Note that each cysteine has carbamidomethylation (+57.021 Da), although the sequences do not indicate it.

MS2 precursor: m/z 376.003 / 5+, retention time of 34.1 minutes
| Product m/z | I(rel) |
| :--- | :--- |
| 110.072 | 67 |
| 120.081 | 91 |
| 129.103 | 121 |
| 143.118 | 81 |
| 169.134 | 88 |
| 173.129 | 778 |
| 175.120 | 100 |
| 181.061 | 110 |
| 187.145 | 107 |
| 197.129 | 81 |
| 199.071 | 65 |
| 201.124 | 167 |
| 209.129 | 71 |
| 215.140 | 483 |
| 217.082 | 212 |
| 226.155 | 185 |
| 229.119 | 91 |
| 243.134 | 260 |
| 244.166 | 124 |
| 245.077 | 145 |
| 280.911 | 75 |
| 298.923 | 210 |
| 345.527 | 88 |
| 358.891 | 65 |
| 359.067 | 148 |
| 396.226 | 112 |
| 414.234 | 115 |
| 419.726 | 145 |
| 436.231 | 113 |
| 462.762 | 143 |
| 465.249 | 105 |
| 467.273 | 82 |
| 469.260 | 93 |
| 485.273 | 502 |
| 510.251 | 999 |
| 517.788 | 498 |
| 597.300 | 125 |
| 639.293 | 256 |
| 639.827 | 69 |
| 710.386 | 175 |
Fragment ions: y1 at 175.120; y6++ at 419.726; y7++ at 469.260; y8++ at 517.788; y8+++ at 345.527; y10++ at 639.827; b2 at 226.155; b4 at 414.234; b5 at 485.273; b2-NH3 at 209.129; b4-H2O at 396.226; int(VSHW) at 510.251; Imm-H at 110.072
Top candidate: KPTSALDEPVSHWRPR
P(correct): 0.99
Mods: none
Molecular formula: C83H130N26O24
Calculated mass: 1874.9751 Da
Share of listed intensity explained: 40%
Protein match: Lipid scramblase CLPTM1L (CLPTM1L, Q96KA5)
Protein positions: 158-173
Protein's organism: Homo sapiens
Measured neutral mass: 1874.979 Da

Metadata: The analysed material came from Homo sapiens. For digestion, trypsin was used. Spectra were acquired by HCD fragmentation.